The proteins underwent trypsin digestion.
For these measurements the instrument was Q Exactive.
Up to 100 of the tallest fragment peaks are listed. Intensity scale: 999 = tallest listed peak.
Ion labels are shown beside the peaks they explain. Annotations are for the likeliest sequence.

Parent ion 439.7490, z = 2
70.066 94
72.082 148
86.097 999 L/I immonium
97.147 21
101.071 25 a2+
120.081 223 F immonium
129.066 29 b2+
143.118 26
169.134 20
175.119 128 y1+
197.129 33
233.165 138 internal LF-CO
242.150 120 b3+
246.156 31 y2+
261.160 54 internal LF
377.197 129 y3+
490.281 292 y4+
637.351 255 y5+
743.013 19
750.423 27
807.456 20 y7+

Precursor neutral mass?
877.483 Da, found by subtracting 1.00728 from the m/z and multiplying the difference by 2.

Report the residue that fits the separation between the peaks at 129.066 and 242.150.
The residue mass of leucine or isoleucine (L/I) is 113.084, which matches the gap of 113.084.

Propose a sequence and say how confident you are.
AGLFLMAR
Estimated confidence: 99%
Could also be: nothing close